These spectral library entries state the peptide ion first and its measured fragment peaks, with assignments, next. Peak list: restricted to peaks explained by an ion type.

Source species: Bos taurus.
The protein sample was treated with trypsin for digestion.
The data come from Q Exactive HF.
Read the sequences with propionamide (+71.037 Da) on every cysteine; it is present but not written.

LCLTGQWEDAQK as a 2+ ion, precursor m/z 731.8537
productMz:260.14 | i:999 | ion:a2
productMz:1062.48 | i:985 | ion:y9
productMz:288.14 | i:878 | ion:b2
productMz:1175.56 | i:736 | ion:y10
productMz:961.43 | i:728 | ion:y8
productMz:129.10 | i:431 | ion:y1-H2O
productMz:776.36 | i:377 | ion:y6
productMz:346.21 | i:305 | ion:y3
productMz:147.11 | i:250 | ion:y1
productMz:590.28 | i:219 | ion:y5
productMz:461.23 | i:193 | ion:y4
productMz:275.18 | i:155 | ion:y2
Match probability: 99%

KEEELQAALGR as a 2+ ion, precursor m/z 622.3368
productMz:986.52 | i:999 | ion:y9
productMz:1115.57 | i:834 | ion:y10
productMz:86.10 | i:747 | ion:imm(L/I)
productMz:487.30 | i:637 | ion:y5
productMz:240.14 | i:512 | ion:b2-H2O
productMz:615.36 | i:501 | ion:y6
productMz:728.44 | i:392 | ion:y7
productMz:175.12 | i:383 | ion:y1
productMz:416.26 | i:305 | ion:y4
productMz:102.06 | i:304 | ion:imm(E)
productMz:345.22 | i:277 | ion:y3
Match probability: 95%

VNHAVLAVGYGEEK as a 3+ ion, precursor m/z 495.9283
productMz:682.30 | i:999 | ion:y6
productMz:705.40 | i:495 | ion:b7
productMz:462.22 | i:410 | ion:y4
productMz:521.28 | i:318 | ion:b5
productMz:136.08 | i:295 | ion:imm(Y)
productMz:422.21 | i:286 | ion:b4
productMz:625.28 | i:237 | ion:y5
productMz:781.37 | i:236 | ion:y7
productMz:634.37 | i:228 | ion:b6
productMz:129.10 | i:182 | ion:y1-H2O
productMz:276.16 | i:170 | ion:y2
productMz:258.14 | i:150 | ion:y2-H2O
productMz:193.10 | i:142 | ion:internal-GY-CO
productMz:147.11 | i:124 | ion:y1
productMz:110.07 | i:101 | ion:imm(H)
productMz:143.12 | i:90 | ion:internal-AV-CO
productMz:852.41 | i:89 | ion:y8
productMz:351.18 | i:87 | ion:b3
productMz:130.09 | i:80 | ion:y1-NH3
productMz:187.07 | i:75 | ion:internal-GE
productMz:387.19 | i:73 | ion:y3-H2O
productMz:323.15 | i:68 | ion:internal-NHA
productMz:313.14 | i:58 | ion:y5 2+
productMz:171.11 | i:51 | ion:internal-AV
productMz:221.09 | i:49 | ion:internal-GY
Match probability: 99%